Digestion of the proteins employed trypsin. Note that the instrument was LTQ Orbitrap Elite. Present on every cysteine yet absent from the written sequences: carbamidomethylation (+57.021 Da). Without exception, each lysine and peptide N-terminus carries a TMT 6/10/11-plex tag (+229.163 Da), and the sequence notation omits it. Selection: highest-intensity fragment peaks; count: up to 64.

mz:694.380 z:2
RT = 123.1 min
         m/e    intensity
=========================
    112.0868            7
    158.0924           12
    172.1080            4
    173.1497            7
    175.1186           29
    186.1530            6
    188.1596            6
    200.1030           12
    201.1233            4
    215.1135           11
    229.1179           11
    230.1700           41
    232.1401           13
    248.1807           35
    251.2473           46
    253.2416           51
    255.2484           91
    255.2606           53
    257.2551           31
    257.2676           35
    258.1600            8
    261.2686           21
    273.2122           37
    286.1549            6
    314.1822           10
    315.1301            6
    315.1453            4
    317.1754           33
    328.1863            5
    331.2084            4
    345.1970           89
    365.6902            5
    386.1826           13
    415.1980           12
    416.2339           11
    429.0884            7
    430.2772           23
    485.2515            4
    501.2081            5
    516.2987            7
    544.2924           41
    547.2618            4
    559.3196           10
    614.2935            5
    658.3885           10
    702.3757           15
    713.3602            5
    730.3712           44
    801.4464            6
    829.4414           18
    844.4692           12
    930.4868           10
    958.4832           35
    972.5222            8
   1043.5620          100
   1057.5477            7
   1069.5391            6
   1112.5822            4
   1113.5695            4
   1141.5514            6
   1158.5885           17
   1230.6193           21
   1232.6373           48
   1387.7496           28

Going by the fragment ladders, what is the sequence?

The precursor, m/z 694.380 with charge state 2+, has neutral mass 1386.745 Da.

y series, reading in from the C-terminus, initial value water plus a proton (19.018):
y1 175.1186: +156.1008 = R
y2 232.1401: +57.0215 = G
y3 331.2084: +99.0683 = V
y4 430.2772: +99.0688 = V
y5 559.3196: +129.0424 = E
y6 658.3885: +99.0689 = V
y7 844.4692: +186.0807 = W
y8 972.5222: +128.0530 = Q
y9 1043.5620: +71.0398 = A
From the final y ion to the full peptide (MH+): 344.19 = maybe D, after taking off the terminal +229.16

b ions in order from the N-terminus, measured from a proton (1.007):
b1 345.1970: +344.1897 = maybe D, after taking off the terminal +229.16
b2 416.2339: +71.0369 = A
b3 544.2924: +128.0585 = Q
b4 730.3712: +186.0788 = W
b5 829.4414: +99.0702 = V
b6 958.4832: +129.0418 = E
b7 1057.5477: +99.0645 = V
Last b ion to MH+ minus water: 312.19 = maybe R + R

What the steps support is <344.1897>AQWVEVVGR; they leave the rest open.

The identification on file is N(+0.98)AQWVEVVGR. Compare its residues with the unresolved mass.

The gap of 344.1897 is (+229.16)-N(+0.98), calculated 344.190.
Whole peptide: calculated 1386.746 Da, measured 1386.745.

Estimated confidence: secure
Fragment ions: 112.0868 immonium R-NH3 | 158.0924 y1-NH3 | 175.1186 y1 | 215.1135 y2-NH3 | 230.1700 whole tag | 232.1401 y2 | 314.1822 y3-NH3 | 328.1863 VEV internal | 331.2084 y3 | 345.1970 b1 | 386.1826 AQW internal | 415.1980 WVE internal | 416.2339 b2 | 430.2772 y4 | 485.2515 AQWV internal | 516.2987 a3 | 544.2924 b3 | 559.3196 y5 | 658.3885 y6 | 702.3757 a4 | 730.3712 b4 | 801.4464 a5 | 829.4414 b5 | 844.4692 y7 | 930.4868 a6 | 958.4832 b6 | 972.5222 y8 | 1043.5620 y9 | 1057.5477 b7 | 1387.7496 precursor